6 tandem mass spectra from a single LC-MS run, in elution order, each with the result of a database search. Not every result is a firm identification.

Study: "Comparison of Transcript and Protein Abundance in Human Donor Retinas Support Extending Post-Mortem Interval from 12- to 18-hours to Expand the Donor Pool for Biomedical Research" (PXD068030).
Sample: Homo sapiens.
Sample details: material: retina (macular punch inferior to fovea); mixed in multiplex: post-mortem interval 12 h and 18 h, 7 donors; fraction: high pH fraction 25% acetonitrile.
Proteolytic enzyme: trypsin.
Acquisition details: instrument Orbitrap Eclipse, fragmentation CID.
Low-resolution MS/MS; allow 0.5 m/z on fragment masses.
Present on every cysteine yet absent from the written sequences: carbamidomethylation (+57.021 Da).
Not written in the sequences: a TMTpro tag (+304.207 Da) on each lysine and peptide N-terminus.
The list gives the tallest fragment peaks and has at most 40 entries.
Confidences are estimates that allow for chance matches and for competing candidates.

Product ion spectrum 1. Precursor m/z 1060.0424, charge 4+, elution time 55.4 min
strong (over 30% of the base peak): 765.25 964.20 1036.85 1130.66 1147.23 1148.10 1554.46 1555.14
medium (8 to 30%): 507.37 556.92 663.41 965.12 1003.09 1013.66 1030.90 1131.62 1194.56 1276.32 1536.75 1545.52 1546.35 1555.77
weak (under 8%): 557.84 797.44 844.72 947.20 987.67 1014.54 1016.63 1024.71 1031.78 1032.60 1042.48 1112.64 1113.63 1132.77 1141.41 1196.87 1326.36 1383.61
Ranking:
1) TVGTPIASVPGSTNTGTVPGSEKDSDSM(ox)ETEEK, 0.60
Ion assignments: 663.41 is b_4, 964.20 is b_18-H2O^2, 1013.66 is b_8-H2O, 1036.85 is y_24^3, 1112.64 is b_9-H2O, 1113.63 is b_9-H2O iso1, 1130.66 is b_9, 1131.62 is b_9 iso1, 1147.23 is y_15^2, 1196.87 is y_16^2, 1326.36 is y_19^2, 1383.61 is y_20^2, 1545.52 is y_24-H2O^2, 1554.46 is y_24^2

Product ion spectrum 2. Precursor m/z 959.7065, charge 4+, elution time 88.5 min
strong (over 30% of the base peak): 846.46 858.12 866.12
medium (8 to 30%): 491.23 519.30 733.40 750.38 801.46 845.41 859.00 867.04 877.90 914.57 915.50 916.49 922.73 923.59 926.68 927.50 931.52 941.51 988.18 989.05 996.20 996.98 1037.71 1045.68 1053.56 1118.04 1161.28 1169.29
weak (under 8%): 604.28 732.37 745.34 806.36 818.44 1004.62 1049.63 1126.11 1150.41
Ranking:
1) VDSDDQWGEYSCVFLPEPM(ox)GTANIQLHGPPR, 0.90
Matched intensity: 24%
Ion assignments: 491.23 is a_2, 519.30 is b_2, 604.28 is b_8^2, 818.44 is b_5-H2O, 866.12 is y_16^2, 922.73 is y_17^2, 996.20 is y_18^2, 1045.68 is y_19^2, 1053.56 is b_15^2, 1150.41 is b_7, 1169.29 is y_21^2

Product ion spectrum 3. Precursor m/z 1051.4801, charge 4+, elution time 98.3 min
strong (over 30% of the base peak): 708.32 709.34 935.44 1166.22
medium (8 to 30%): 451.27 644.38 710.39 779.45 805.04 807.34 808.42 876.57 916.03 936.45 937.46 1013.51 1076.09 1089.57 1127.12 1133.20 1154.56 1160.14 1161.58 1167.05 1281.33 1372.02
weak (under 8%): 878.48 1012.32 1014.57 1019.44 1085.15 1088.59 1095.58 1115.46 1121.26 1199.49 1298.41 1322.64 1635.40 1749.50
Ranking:
1) CVEELPEWNFDGSSTLQSEGSNSDM(ox)YLVPAAM(ox)FR, 0.60
Ion assignments: 451.27 is y_3-H2O, 708.32 is y_6, 709.34 is y_6 iso1, 805.04 is b_10^2, 807.34 is y_7, 808.42 is y_7 iso1, 935.44 is b_5, 936.45 is b_5 iso1, 1085.15 is b_16^2, 1161.58 is b_7, 1298.41 is y_24^2, 1372.02 is y_25^2

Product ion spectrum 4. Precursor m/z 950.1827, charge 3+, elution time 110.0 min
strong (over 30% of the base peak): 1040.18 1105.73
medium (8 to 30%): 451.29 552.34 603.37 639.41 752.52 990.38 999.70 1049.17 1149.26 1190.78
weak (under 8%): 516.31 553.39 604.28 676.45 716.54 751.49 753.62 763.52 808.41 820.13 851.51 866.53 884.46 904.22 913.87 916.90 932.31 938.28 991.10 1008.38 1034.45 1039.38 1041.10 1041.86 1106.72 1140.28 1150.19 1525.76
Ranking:
1) TSQIGESFEEILEETVISTK, 0.90
Matched intensity: 80%
Ion assignments: 451.29 is y_1, 552.34 is y_2, 553.39 is y_2 iso1, 603.37 is b_3-H2O, 639.41 is y_3, 716.54 is b_4-H2O, 752.52 is y_4, 753.62 is y_4 iso1, 820.13 is b_12^2, 851.51 is y_5, 884.46 is b_13^2, 990.38 is b_7-NH3 or b_15-H2O^2, 999.70 is b_15^2, 1040.18 is b_16-H2O^2, 1049.17 is b_16^2 or y_16-H2O^2, 1105.73 is b_17^2, 1140.28 is b_18-H2O^2, 1149.26 is b_18^2, 1190.78 is b_19-H2O^2, 1525.76 is b_11

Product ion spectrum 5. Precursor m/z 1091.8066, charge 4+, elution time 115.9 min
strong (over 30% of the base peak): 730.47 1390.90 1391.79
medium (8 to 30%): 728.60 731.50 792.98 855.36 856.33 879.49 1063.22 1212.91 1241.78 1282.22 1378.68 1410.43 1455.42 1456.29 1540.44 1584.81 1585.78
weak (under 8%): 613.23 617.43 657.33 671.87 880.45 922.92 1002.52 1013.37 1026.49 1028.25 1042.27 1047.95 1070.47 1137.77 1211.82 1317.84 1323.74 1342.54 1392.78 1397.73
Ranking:
1) QALIPVDEDGLEPQVCVIELGGTVGDIESM(ox)PFIEAFR, 0.90
Matched intensity: 58%
Ion assignments: 617.43 is b_3, 671.87 is b_10^2, 728.60 is b_11^2, 730.47 is b_4, 731.50 is b_4 iso1, 792.98 is b_12^2, 879.49 is y_7, 880.45 is y_7 iso1, 1026.49 is y_8, 1390.90 is y_25^2, 1410.43 is b_24-H2O^2, 1455.42 is y_26^2, 1540.44 is y_28^2, 1584.81 is b_12, 1585.78 is b_12 iso1

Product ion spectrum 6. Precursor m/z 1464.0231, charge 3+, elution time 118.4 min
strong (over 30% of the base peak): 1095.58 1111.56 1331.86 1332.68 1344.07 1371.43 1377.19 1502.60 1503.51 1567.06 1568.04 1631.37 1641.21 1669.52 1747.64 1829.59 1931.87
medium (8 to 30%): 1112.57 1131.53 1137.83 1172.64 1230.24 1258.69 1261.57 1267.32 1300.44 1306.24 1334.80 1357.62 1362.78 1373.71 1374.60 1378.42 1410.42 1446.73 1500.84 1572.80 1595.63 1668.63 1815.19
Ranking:
1) SLGQNPTEAELQDMINEVDADGNGTIDFPEFLTM(ox)MAR, 0.30
2) SLGQNPTEAELQDMINEVDADGNGTIDFPEFLTMM(ox)AR, 0.30
The site of the modification is ambiguous.
Ion assignments (best match): 1111.56 is y_9, 1112.57 is y_9 iso1, 1131.53 is b_8, 1137.83 is b_18^2, 1230.24 is y_22^2, 1258.69 is y_10, 1331.86 is b_10, 1373.71 is y_11, 1374.60 is y_11 iso1, 1567.06 is b_27^2, 1572.80 is b_12, 1631.37 is b_28-H2O^2, 1931.87 is b_15